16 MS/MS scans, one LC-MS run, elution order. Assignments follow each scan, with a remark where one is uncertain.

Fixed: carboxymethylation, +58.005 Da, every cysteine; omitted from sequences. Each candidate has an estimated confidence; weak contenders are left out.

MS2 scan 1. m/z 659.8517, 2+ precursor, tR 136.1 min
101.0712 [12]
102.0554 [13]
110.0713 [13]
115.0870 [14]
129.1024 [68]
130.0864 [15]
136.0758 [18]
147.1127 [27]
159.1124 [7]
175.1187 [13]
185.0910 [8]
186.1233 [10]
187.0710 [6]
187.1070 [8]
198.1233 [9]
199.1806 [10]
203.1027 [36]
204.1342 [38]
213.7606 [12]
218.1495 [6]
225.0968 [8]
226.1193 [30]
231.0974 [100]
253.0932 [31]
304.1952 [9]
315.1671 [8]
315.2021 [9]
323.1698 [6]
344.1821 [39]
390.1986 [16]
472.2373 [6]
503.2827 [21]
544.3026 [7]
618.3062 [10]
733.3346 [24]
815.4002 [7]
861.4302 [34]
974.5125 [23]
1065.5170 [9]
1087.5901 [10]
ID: TELLKDDIGEGK isolated at M+1, high
PTMs: none
Backbone bonds with an ion: 9 of 11
From protein: Myelin-oligodendrocyte glycoprotein (MOG, Q29ZQ1)
Neutral mass: 1317.689 Da (M+1 peak)
Order taken from the database: T1-E2, G9-E10
Ion assignments: 102.0554 immonium E; 129.1024 y1-H2O; 130.0864 y1-NH3; 147.1127 y1; 186.1233 y2-H2O; 187.0710 int. GE; 187.1070 y2-NH3; 203.1027 a2; 204.1342 y2; 231.0974 b2; 315.1671 y3-H2O; 344.1821 b3; 390.1986 y4; 472.2373 int. LKDD; 503.2827 y5; 544.3026 y10++; 618.3062 y6; 733.3346 y7; 861.4302 y8; 974.5125 y9; 1087.5901 y10

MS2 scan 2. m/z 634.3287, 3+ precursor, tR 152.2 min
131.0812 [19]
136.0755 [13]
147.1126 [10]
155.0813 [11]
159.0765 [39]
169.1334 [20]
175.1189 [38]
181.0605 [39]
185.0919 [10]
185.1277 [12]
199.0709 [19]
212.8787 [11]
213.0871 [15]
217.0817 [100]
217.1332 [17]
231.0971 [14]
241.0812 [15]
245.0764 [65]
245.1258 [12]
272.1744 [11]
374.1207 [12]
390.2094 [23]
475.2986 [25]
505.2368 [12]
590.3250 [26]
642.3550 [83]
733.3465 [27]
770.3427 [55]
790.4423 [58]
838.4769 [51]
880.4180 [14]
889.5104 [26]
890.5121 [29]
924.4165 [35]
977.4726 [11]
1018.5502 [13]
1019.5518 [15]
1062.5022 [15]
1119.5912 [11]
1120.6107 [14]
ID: SAAPLHNDQQPVPEQLR isolated at M+1, medium
Neutral mass: 1899.964 Da (M+1 peak)
Ion assignments: 131.0812 a2; 159.0765 b2; 175.1189 y1; 642.3550 y5; 838.4769 y7; 1062.5022 b10

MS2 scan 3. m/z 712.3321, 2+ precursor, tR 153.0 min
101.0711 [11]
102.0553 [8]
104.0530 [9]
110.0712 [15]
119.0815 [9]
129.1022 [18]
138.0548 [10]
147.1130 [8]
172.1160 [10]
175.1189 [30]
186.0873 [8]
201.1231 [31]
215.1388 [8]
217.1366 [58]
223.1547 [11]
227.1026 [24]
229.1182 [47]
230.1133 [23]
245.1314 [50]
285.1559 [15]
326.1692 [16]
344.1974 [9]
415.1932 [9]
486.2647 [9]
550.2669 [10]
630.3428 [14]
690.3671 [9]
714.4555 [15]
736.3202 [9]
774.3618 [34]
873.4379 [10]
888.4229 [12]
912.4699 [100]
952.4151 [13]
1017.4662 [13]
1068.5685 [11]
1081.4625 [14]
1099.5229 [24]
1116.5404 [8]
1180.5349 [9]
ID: MLVESQGEM[+15.9949]IDR, medium
Neutral mass: 1422.650 Da
Ion assignments: 101.0711 immonium Q; 102.0553 immonium E; 104.0530 immonium M; 175.1189 y1; 217.1366 a2; 245.1314 b2; 344.1974 b3; 486.2647 y4-CH4SO; 550.2669 y4; 736.3202 y6

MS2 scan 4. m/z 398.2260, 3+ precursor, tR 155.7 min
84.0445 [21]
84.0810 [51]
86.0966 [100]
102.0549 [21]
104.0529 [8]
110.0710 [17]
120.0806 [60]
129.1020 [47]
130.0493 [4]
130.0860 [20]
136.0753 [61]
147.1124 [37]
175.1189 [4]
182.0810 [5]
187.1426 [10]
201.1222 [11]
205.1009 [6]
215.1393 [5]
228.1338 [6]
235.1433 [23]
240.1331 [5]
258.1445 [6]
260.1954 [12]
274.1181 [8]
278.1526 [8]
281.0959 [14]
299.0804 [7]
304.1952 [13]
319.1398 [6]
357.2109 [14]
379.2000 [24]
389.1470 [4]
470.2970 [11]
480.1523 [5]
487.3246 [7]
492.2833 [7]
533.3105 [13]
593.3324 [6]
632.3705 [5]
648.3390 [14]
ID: KEVLETITMK isolated at M+1, high
PTMs: none
Backbone bonds with an ion: 8 of 9
Neutral mass: 1191.656 Da (M+1 peak)
Order taken from the database: K1-E2
Ion assignments: 84.0445 immonium E-H2O; 84.0810 immonium K-NH3; 86.0966 immonium L/I; 102.0549 immonium E; 104.0529 immonium M; 129.1020 y1-H2O; 130.0860 y1-NH3; 147.1124 y1; 240.1331 b2-H2O; 258.1445 b2; 278.1526 y2; 357.2109 b3; 379.2000 y3; 470.2970 b4; 492.2833 y4; 593.3324 y5

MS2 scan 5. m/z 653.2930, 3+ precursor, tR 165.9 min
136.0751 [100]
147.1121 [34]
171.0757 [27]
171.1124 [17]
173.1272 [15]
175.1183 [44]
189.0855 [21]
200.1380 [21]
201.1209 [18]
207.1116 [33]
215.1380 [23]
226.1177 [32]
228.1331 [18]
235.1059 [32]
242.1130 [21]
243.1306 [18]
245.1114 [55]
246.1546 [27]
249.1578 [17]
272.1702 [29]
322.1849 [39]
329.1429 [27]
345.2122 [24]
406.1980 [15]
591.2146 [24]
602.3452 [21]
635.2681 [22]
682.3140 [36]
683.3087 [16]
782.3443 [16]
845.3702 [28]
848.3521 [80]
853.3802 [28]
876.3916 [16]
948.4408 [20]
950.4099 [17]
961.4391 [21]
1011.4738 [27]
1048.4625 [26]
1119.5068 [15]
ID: YRPYDSAASTYTENYR isolated at M+1, medium
Neutral mass: 1956.857 Da (M+1 peak)
Ion assignments: 136.0751 immonium Y; 175.1183 y1; 682.3140 y5; 782.3443 b6; 845.3702 y6; 853.3802 b7

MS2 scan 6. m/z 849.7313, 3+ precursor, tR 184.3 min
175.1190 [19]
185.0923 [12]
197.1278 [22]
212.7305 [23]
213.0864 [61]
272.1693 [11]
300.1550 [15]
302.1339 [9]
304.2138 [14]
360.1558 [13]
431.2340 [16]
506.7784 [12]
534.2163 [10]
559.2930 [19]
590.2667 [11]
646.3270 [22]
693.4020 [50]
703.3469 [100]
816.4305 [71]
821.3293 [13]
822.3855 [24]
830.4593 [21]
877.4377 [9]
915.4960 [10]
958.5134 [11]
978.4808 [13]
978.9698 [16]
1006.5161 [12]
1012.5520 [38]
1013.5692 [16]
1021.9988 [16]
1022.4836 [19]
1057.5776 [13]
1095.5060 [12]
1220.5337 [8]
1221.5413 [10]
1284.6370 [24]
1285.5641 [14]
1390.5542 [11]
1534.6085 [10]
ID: GSPDFSSDEEREPTPVLGSGAGAAGR isolated at M+1, fairly high
PTMs: none
Backbone bonds with an ion: 12 of 25
From protein: Thymopoietin (TMPO, U3EN66)
Neutral mass: 2546.172 Da (M+1 peak)
Order taken from the database: G1-D4, S7-D8, E9-T14, G20-A21, G22-G25
Ion assignments: 175.1190 y1; 185.0923 int. SP; 197.1278 int. PV; 213.0864 int. PD; 360.1558 int. PDF; 431.2340 y5; 506.7784 y12++; 534.2163 int. PDFSS; 559.2930 y7; 646.3270 y8; 703.3469 y9; 816.4305 y10; 877.4377 y18++; 915.4960 y11; 978.4808 y20++; 1012.5520 y12; 1021.9988 y21++; 1095.5060 y22++; 1534.6085 b14

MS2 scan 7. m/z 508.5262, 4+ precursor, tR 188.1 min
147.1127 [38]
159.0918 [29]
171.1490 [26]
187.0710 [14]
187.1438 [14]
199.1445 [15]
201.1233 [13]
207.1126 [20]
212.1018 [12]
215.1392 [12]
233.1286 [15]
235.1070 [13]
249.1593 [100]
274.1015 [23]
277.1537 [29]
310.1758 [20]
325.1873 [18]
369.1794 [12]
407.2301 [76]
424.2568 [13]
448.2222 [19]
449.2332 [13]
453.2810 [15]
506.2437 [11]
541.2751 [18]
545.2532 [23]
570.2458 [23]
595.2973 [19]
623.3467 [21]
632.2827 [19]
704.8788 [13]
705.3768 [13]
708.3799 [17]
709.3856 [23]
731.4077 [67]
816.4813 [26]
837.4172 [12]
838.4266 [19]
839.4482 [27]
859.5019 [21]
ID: none found
Neutral mass: 2030.076 Da

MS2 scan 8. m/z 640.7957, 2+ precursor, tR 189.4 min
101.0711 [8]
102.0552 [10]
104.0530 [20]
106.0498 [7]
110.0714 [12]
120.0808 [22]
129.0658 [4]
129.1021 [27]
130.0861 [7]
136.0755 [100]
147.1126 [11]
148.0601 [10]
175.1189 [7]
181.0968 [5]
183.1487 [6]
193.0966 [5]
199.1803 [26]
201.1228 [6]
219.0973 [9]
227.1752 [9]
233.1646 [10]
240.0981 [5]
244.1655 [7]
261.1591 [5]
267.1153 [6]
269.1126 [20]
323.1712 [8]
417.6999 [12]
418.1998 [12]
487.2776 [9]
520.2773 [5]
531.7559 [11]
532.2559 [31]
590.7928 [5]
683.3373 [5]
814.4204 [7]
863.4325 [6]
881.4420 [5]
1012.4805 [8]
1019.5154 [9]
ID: YKVEYPTMYS, fairly high
PTMs: none
Backbone bonds with an ion: 5 of 9
From protein: Glutathione S-transferase 3, mitochondrial (MGST3, U3F5B8)
Neutral mass: 1279.577 Da
Order taken from the database: Y1-E4, P6-T7
Ion assignments: 102.0552 immonium E; 104.0530 immonium M; 106.0498 y1; 136.0755 immonium Y; 269.1126 y2; 520.2773 b4; 683.3373 b5; 863.4325 b7-H2O; 881.4420 b7; 1012.4805 b8

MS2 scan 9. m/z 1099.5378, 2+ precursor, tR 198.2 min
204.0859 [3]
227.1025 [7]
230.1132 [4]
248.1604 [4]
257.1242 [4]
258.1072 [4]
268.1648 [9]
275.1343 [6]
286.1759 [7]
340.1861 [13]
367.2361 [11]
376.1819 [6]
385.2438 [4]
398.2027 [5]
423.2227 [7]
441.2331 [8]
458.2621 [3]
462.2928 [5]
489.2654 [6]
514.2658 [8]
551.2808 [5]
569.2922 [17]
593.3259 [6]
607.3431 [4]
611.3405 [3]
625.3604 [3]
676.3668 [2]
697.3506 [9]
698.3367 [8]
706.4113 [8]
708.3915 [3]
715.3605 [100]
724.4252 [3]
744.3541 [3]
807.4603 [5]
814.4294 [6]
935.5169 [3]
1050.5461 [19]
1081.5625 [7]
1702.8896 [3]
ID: KAES[+79.9663]PVKEEAMEEVVTITK, low
Neutral mass: 2197.061 Da
Ion assignments: 248.1604 y2; 398.2027 b4-H3PO4; 462.2928 y4; 1050.5461 precursor-H3PO4++; 1702.8896 y15

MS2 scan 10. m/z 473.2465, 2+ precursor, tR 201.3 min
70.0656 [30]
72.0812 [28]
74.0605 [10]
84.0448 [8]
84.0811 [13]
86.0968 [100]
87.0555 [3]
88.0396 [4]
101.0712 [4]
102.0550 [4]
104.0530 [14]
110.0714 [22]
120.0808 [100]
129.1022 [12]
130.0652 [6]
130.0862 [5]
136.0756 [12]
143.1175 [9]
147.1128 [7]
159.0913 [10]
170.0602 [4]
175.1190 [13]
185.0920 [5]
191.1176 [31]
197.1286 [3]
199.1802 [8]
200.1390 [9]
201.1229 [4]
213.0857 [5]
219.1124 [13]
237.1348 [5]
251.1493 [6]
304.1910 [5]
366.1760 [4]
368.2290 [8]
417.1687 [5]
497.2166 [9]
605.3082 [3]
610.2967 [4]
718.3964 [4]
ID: none found
Neutral mass: 944.478 Da

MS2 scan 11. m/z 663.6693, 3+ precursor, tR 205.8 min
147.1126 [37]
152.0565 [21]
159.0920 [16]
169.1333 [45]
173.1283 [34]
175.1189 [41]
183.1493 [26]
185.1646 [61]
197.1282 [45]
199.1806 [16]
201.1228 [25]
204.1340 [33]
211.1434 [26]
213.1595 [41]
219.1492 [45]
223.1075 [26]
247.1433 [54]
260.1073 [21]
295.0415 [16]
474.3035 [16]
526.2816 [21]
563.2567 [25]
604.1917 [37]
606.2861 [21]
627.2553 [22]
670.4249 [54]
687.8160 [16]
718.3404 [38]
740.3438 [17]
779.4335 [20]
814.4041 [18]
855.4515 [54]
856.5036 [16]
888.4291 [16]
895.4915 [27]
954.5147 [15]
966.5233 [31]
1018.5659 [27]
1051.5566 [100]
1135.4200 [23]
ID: VLMQLCSHYGQPVLSVR isolated at M+1, low; VLMQ[+0.9840]LCSHYGQPVLSVR, very low; VLMQLCSHYGQ[+0.9840]PVLSVR, very low
The extra dalton could be deamidation or an isotope peak.
Neutral mass: 1987.986 Da (M+1 peak)
Ion assignments (top candidate): 175.1189 y1; 185.1646 a2; 213.1595 b2; 474.3035 y4; 670.4249 y6; 814.4041 b14++; 888.4291 y15++; 1018.5659 y9

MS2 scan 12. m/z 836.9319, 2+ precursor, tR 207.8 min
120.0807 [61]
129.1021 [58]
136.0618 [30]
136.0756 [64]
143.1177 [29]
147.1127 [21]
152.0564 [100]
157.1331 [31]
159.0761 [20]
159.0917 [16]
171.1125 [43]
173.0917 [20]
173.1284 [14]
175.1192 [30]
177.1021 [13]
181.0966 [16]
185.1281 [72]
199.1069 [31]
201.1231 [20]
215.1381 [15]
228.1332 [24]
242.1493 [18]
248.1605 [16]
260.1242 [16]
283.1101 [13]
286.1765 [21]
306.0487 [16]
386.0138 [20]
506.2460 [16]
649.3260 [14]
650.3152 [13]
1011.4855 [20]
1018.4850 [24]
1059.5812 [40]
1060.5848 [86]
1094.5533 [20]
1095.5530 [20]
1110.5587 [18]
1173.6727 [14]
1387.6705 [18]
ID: LATPTYGDLNHLVSAT, very low
Neutral mass: 1671.849 Da
Ion assignments: 136.0756 immonium Y; 157.1331 a2; 173.0917 y2-H2O; 185.1281 b2; 260.1242 y3-H2O; 286.1765 b3; 1387.6705 y13

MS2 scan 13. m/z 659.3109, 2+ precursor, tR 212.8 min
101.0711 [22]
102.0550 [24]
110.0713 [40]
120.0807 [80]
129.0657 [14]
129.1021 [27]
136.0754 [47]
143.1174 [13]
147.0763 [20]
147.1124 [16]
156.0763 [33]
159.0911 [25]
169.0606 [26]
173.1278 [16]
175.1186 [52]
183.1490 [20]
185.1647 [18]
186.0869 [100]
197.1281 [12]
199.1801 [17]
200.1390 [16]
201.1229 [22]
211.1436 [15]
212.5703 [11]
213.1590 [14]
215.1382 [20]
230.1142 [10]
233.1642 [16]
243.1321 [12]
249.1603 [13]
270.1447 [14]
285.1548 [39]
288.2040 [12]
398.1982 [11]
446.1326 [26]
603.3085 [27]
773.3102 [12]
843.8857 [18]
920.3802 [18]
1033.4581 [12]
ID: GQVLFDLVCEH, high
PTMs: only the fixed ones
Backbone bonds with an ion: 6 of 10
Neutral mass: 1316.607 Da
Order taken from the database: G1-Q2, D6-V8, C9-E10
Ion assignments: 101.0711 immonium Q; 102.0550 immonium E; 110.0713 immonium H; 120.0807 immonium F; 156.0763 y1; 169.0606 b2-NH3; 185.1647 int. VL-CO; 186.0869 b2; 213.1590 int. VL; 285.1548 b3; 446.1326 y3; 773.3102 y6; 920.3802 y7; 1033.4581 y8

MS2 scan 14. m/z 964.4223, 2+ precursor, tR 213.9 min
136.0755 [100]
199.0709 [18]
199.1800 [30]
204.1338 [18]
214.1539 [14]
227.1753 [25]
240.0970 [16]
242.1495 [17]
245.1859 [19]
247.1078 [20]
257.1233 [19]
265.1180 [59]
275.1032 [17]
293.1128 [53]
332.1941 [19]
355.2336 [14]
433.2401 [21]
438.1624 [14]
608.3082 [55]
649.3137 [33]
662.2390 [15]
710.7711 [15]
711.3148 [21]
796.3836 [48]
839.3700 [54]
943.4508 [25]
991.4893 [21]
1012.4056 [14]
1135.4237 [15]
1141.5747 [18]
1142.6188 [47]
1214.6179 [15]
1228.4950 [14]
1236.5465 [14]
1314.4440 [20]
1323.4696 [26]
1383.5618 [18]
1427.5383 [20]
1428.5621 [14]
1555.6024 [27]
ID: EYYSEADASHCIQQIL, fairly high
PTMs: only the fixed ones
Backbone bonds with an ion: 4 of 15
Neutral mass: 1926.830 Da
Order taken from the database: E1-Y2, Y3-I12
Ion assignments: 136.0755 immonium Y; 227.1753 y2-H2O; 245.1859 y2; 265.1180 a2; 275.1032 b2-H2O; 293.1128 b2; 355.2336 y3-H2O; 438.1624 b3-H2O; 1135.4237 b10-H2O; 1427.5383 b12; 1555.6024 b13

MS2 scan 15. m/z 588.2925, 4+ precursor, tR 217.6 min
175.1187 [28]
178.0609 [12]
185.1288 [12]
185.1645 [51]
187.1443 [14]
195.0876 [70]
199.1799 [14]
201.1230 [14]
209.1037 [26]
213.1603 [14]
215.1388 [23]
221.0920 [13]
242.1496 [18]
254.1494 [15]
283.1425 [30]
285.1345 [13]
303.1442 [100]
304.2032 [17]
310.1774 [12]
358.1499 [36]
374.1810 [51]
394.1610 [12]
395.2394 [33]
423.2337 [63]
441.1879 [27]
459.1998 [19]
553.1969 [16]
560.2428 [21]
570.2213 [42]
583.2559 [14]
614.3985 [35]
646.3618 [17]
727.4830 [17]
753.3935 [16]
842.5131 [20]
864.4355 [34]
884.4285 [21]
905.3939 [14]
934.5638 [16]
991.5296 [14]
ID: LVHWCHGAPGVIHMLMQAYK isolated at M+1, low
Neutral mass: 2349.141 Da (M+1 peak)
Ion assignments: 185.1645 a2; 213.1603 b2; 310.1774 y2; 753.3935 y6; 884.4285 y7

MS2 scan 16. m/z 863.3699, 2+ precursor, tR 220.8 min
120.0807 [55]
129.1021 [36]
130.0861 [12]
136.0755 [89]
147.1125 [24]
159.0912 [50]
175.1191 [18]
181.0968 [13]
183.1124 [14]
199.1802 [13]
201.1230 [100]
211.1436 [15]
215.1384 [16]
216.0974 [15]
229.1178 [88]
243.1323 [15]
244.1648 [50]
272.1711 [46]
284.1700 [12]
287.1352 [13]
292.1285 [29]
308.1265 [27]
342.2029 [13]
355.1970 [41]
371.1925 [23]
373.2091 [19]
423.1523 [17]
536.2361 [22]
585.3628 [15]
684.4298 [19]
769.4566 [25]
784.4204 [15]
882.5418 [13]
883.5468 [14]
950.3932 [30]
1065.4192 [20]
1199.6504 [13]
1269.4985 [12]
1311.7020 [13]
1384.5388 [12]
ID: DLLDGFDGPCVLDCK, high
PTMs: only the fixed ones
Backbone bonds with an ion: 9 of 14
Neutral mass: 1724.725 Da
Order taken from the database: D1-L2, G5-F6, G8-V11
Ion assignments: 120.0807 immonium F; 129.1021 y1-H2O; 130.0861 y1-NH3; 147.1125 y1; 201.1230 a2; 229.1178 b2; 308.1265 y2; 342.2029 b3; 423.1523 y3; 536.2361 y4; 950.3932 y8; 1065.4192 y9; 1269.4985 y11; 1384.5388 y12

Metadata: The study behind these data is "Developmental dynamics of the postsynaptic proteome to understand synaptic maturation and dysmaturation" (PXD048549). Organisms in this study: Callithrix jacchus and Mus musculus. Sample details: health: normal; time: adult; extract: postsynaptic density fraction. The proteins were cleaved with trypsin. MS2 spectra: HCD, acquired on Q Exactive HF-X.